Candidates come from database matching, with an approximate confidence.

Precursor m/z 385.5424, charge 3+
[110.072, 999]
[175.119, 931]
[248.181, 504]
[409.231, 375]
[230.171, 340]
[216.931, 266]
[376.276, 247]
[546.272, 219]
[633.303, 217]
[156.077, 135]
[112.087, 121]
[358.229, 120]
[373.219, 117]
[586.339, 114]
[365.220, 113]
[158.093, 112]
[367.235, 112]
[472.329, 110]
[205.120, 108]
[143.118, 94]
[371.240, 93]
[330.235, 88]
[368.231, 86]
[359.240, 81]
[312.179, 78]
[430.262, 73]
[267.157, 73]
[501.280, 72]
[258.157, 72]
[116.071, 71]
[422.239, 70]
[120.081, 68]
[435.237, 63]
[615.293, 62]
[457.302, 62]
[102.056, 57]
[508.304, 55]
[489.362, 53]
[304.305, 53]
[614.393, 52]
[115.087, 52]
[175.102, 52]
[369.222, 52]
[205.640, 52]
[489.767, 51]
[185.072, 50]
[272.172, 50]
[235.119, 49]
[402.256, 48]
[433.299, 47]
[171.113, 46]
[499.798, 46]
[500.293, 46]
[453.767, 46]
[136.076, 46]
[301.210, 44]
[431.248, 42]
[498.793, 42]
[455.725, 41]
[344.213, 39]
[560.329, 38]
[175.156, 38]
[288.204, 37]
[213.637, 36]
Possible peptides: {"(+229.16)-NSDSLPHR": "99%"}
Mods: a TMT 6/10/11-plex tag on the N-terminus
Chemical formula: C45[13C]4H80N15[15N]O16
Bonds covered: 7 of 7
Observed mass: 1153.605 Da
Order taken from the database: none
Marked peaks: imm H at 110.07, imm R-NH3 at 112.09, y1-NH3 at 158.09, y1 at 175.12, y3++ at 205.12, cleaved tag at 230.17, int. PH at 235.12, y2 at 312.18, b1 at 344.21, y3 at 409.23, b2 at 431.25, int. SLPH at 435.24, b3 at 546.27, b4-H2O at 615.29, b4 at 633.30

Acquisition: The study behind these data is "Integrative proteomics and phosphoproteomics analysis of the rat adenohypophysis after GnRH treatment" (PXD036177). Source organism: Rattus norvegicus. For digestion, trypsin was used. Tandem mass spectra were obtained on Q Exactive HF by means of HCD fragmentation.